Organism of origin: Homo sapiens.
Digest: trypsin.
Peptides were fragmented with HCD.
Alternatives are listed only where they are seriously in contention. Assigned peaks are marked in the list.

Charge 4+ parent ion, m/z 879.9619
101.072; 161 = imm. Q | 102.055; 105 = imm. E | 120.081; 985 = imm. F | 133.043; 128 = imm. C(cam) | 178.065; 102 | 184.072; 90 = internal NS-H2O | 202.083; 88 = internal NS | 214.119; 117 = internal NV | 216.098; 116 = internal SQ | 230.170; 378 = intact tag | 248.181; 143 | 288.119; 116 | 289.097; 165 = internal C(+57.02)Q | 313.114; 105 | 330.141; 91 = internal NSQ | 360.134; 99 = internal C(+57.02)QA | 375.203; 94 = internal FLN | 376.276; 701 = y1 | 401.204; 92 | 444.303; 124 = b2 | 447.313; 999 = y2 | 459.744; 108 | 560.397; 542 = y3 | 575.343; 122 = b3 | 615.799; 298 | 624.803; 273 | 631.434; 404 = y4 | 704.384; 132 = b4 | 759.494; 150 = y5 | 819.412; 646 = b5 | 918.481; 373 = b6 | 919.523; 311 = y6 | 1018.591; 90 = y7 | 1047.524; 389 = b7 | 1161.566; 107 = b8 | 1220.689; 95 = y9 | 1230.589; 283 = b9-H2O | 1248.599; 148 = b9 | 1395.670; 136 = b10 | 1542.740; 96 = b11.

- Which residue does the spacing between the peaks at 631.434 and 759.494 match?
  A residue mass of 128.059, that of glutamine (Q), matches the observed gap of 128.060.

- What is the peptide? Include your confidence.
  (+229.16)-TLMEDVENSFFLNVNSQVTTVC(+57.02)QALAK(+229.16)
Match confidence: confident, 99%

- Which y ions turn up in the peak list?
  y1, y2, y3, y4, y5, y6, y7 and y9.

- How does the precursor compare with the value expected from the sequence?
  Calculated m/z: 879.9584; error: +4.0 ppm.

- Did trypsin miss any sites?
  No missed cleavages.

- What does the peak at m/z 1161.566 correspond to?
  The ion at m/z 1161.566 is b8, corresponding to the first 8 residues (TLMEDVEN), charge 1+.